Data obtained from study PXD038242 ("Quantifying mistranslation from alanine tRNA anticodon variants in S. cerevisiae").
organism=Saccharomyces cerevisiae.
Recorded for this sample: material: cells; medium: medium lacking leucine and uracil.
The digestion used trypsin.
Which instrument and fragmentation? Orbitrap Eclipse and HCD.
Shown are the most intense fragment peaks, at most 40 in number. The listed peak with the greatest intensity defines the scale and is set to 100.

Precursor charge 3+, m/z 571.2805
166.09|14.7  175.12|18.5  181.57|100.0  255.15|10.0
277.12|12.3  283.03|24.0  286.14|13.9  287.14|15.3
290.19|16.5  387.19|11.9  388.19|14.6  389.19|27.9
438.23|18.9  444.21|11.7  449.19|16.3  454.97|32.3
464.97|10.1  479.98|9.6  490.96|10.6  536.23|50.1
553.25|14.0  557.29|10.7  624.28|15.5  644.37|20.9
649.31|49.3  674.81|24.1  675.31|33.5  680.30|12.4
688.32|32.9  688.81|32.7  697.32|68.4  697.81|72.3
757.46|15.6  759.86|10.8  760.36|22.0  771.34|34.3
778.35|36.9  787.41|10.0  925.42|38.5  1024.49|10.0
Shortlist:
#1 LGASDIMVFEISNC[+57.0215]R | 0.99
Modified residues: carbamidomethylation on C14
Molecular formula: C72H118N20O24S2
Calculated mass: 1710.8069 Da
Explained intensity: 26%
Backbone bonds with an ion: 9 of 14
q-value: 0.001
Source protein: ATP phosphoribosyltransferase (HIS1, P00498)
Protein's organism: Saccharomyces cerevisiae
Neutral mass: 1710.820 Da
Residues the ladder does not order: L1-D5, N13-C14
Assigned peaks: 536.23 [y4]; 649.31 [y5]; 925.42 [y7]; 778.35 [y6]; 175.12 [y1]; 449.19 [y3]; 387.19 [internal ASDI]; 444.21 [b5]; 557.29 [b6]; 787.41 [b8]; 1024.49 [y8]